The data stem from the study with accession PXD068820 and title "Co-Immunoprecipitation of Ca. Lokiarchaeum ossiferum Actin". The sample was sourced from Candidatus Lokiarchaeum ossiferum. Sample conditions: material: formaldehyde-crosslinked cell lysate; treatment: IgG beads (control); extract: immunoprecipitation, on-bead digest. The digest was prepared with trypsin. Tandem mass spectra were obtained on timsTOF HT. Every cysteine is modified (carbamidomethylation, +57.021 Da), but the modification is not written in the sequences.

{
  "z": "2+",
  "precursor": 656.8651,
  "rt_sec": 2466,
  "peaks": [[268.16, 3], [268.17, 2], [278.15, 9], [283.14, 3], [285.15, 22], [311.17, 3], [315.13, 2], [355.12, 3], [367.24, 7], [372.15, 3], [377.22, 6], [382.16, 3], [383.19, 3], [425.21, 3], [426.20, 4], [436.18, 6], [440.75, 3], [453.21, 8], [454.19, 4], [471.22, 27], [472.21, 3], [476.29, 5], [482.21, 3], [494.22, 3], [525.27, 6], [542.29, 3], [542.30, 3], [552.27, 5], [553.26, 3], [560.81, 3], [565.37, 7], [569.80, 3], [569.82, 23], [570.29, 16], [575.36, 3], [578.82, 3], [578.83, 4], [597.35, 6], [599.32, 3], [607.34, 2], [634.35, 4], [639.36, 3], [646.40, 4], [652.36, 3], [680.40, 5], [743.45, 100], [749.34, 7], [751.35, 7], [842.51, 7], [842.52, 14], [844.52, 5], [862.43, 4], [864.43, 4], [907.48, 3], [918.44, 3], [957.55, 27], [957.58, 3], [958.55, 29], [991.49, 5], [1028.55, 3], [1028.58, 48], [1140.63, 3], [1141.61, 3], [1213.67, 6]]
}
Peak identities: 278.15 y2 +MK, 377.22 y3 +V, 476.29 y4 +V, 575.36 y5 +V, 646.40 y6 +A, 743.45 y7 +P, 842.52 y8 +V, 957.55 y9 +D, 1028.58 y10 +A, 578.83 y11(2+) +Q, 1213.67 y12 +G, 607.34 y12(2+), 285.15 b3 +VGQ, 471.22 b5 +AD, 570.29 b6 +V, 569.82 y11-H2O(2+), 453.21 b5-H2O, 454.19 b5-NH3, 552.27 b6-H2O, 553.26 b6-NH3, 268.17 int. VPA, 367.24 int. VPAV, 372.15 int. GQAD, 383.19 int. ADVP, 958.55 y9+i
Putative peptide: VGQADVPAVVVMK - 99%
Modifications: none
Intensity explained: 72%
Cleavages seen: 11 of 12
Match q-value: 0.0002
Protein: Ribonuclease PH (NEF87_002550, A0ABY6HS78)
Measured neutral mass: 1311.716 Da